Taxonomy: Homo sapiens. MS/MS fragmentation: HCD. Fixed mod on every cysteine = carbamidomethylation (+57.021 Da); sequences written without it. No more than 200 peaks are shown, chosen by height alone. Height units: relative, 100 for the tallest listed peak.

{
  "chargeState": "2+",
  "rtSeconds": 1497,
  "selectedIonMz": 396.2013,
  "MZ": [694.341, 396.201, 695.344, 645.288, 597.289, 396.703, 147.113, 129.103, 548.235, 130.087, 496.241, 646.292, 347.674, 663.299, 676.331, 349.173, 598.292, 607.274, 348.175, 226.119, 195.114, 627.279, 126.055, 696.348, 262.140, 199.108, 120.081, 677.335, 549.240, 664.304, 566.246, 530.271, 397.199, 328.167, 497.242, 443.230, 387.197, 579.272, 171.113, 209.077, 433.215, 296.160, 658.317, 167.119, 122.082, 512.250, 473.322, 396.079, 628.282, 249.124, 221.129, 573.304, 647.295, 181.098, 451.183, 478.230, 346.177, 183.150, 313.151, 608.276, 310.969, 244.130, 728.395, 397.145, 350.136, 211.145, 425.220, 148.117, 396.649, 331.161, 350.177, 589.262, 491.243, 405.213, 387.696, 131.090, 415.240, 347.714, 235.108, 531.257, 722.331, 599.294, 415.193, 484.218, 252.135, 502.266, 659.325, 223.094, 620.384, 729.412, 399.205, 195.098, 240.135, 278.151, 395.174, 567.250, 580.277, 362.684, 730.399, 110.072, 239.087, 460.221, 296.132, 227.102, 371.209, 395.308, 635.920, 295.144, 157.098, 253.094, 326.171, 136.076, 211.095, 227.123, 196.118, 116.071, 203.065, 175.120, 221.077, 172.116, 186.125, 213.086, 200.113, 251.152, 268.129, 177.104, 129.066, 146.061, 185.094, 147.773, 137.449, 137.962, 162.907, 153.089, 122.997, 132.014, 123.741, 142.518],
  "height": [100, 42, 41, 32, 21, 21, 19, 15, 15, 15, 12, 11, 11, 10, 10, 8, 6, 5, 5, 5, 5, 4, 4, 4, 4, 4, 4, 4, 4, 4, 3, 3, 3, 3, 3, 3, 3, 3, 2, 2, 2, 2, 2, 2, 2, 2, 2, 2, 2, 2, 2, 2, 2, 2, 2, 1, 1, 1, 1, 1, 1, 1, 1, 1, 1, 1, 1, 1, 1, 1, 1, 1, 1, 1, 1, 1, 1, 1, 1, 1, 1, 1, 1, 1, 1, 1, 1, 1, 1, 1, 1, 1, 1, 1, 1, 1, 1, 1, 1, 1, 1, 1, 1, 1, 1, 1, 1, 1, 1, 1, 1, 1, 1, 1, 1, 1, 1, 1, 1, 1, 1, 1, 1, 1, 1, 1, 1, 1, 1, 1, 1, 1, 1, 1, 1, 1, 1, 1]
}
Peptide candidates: {"PPTFSDK": 0.99}
PTMs: none | Formula: C36H54N8O12 | Precursor error: +2.4 ppm | Share of listed intensity explained: 85% | Bond coverage: 6 of 6 | Protein match: Tyrosine-protein phosphatase non-receptor type 12 (PTPN12, Q05209) | Neutral mass: 790.388 Da
Peak annotations: 120.081 -> imm(F) | 129.103 -> y1-H2O | 130.087 -> y1-NH3 | 131.090 -> y1-NH3 isotope | 147.113 -> y1 | 148.117 -> y1 isotope | 167.119 -> a2 | 171.113 -> internal PT-CO | 172.116 -> internal PT-CO isotope | 177.104 -> b2-H2O | 181.098 -> internal PT-H2O | 195.114 -> b2 | 196.118 -> b2 isotope | 199.108 -> internal PT | 200.113 -> internal PT isotope | 203.065 -> internal SD | 221.129 -> internal TF-CO | 235.108 -> internal FS | 244.130 -> y2-H2O | 249.124 -> internal TF | 262.140 -> y2 | 278.151 -> b3-H2O | 296.160 -> b3 | 328.167 -> internal PTF-H2O | 331.161 -> y3-H2O | 346.177 -> internal PTF | 347.674 -> y6++ | 348.175 -> y6++ isotope | 349.173 -> y3 | 350.136 -> internal FSD | 350.177 -> y3 isotope | 387.197 -> prec-H2O++ | 387.696 -> prec-H2O++ isotope | 396.201 -> prec++ | 396.703 -> prec++ isotope | 425.220 -> b4-H2O | 443.230 -> b4 | 451.183 -> internal TFSD | 478.230 -> y4-H2O | 496.241 -> y4 | 497.242 -> y4 isotope | 512.250 -> b5-H2O | 548.235 -> internal PTFSD | 549.240 -> internal PTFSD isotope | 579.272 -> y5-H2O | 580.277 -> y5-H2O isotope | 597.289 -> y5 | 598.292 -> y5 isotope | 599.294 -> y5 2nd isotope | 627.279 -> b6-H2O | 628.282 -> b6-H2O isotope | 645.288 -> b6 | 646.292 -> b6 isotope | 647.295 -> b6 2nd isotope | 676.331 -> y6-H2O | 677.335 -> y6-H2O isotope | 694.341 -> y6 | 695.344 -> y6 isotope | 696.348 -> y6 2nd isotope